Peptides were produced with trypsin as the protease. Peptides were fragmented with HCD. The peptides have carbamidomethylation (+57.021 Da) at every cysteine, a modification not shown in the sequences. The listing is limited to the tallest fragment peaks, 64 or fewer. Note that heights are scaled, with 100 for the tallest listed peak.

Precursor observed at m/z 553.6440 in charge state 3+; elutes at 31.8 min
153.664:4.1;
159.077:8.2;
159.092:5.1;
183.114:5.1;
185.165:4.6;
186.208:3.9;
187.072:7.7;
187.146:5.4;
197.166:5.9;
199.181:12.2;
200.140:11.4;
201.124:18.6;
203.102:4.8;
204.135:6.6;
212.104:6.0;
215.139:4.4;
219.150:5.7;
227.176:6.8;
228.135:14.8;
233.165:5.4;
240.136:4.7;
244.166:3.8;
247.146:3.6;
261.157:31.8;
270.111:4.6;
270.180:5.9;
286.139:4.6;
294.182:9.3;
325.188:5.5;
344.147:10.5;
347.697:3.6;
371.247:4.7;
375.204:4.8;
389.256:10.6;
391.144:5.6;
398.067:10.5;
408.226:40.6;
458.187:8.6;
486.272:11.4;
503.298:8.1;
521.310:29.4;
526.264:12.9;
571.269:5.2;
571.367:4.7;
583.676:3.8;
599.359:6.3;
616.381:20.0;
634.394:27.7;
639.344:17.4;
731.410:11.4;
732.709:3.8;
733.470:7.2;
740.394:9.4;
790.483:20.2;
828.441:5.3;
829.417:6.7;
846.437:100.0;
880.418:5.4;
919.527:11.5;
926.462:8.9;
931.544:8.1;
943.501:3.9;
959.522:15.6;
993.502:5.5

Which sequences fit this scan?
* GEKPNLTEGVIIFGGK	0.99

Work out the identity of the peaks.
204.135 is y2 | 261.157 is y3 | 408.226 is y4 | 521.310 is y5 | 634.394 is y6 | 733.470 is y7 | 790.483 is y8 | 919.527 is y9 | 187.072 is b2 | 526.264 is b5 | 639.344 is b6 | 740.394 is b7 | 926.462 is b9 | 159.077 is a2 | 270.180 is int GVI | 286.139 is int EGV | 325.188 is int PNL | 375.204 is int IFGG

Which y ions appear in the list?
y2, y3, y4, y5, y6, y7, y8 and y9.

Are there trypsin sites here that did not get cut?
None.

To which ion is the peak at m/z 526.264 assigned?
m/z 526.264: b5, the first 5 residues (GEKPN), charge 1+.